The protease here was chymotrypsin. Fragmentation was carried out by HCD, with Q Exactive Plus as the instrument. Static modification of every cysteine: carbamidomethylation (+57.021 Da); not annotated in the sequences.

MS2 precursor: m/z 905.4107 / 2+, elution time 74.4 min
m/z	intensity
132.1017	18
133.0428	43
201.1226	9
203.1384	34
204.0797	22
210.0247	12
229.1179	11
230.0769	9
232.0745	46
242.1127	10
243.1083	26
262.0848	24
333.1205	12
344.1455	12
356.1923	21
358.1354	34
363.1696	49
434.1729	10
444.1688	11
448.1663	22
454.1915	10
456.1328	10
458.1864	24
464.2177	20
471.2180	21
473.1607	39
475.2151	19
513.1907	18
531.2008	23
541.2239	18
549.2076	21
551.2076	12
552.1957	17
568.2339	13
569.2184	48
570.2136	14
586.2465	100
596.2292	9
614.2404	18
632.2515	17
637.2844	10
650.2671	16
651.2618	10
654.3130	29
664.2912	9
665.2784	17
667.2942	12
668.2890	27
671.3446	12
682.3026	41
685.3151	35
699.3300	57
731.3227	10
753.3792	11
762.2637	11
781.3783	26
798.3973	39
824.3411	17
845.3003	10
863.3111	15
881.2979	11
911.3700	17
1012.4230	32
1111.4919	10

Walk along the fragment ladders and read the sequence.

Neutral precursor mass: 1808.807 Da, from m/z 905.4107 at charge 2+.

y series (read from the C-terminus; start 19.018, water plus a proton):
y1 132.1017: +113.0839 = L/I
y2 203.1384: +71.0367 = A
y3 363.1696: +160.0312 = C(+57.02)
y4 464.2177: +101.0481 = T
y 824.3411: +360.1234 = a gap, not read here
y 911.3700: +87.0289 = S
y 1012.4230: +101.0530 = T
y 1111.4919: +99.0689 = V
Spacing between the final y ion and MH+: 698.32 = a gap, not read here

From the N-terminus, the b series, with one proton (1.007) as its origin:
b2 229.1179: +228.1106 = possibly D + L/I, or E + V, or M + P (order not shown)
b3 344.1455: +115.0276 = D
b4 458.1864: +114.0409 = N
b5 586.2465: +128.0601 = Q
b6 699.3300: +113.0835 = L/I
b7 798.3973: +99.0673 = V

So far the sequence reads [228.1106]DNQLVTS[360.1234]TCAL, with masses in place of the unread parts. Read L as L or I.

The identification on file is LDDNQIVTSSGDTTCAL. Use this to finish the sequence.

The gap of 228.1106 is LD, calculated 228.111.
The gap of 360.1234 is SGDT, calculated 360.128.
The whole peptide comes to 1808.810 Da, against 1808.807 measured.

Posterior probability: 0.99
Marked peaks:
y1 132.1017
y2 203.1384
y3 363.1696
y4 464.2177
y8 824.3411
y9 911.3700
y10 1012.4230
y11 1111.4919
b2 229.1179
b3 344.1455
b4 458.1864
b5 586.2465
b6 699.3300
b7 798.3973
b5-H2O 568.2339
b5-NH3 569.2184
b6-NH3 682.3026
b7-NH3 781.3783
a2 201.1226
internal CA-CO 204.0797
internal DN 230.0769
internal CA 232.0745
internal NQ 243.1083
internal TC 262.0848
internal TCA 333.1205
internal NQI 356.1923
internal DNQ 358.1354
internal TTCA 434.1729
internal DNQI 471.2180
internal DDNQ 473.1607
immonium C(cam) 133.0428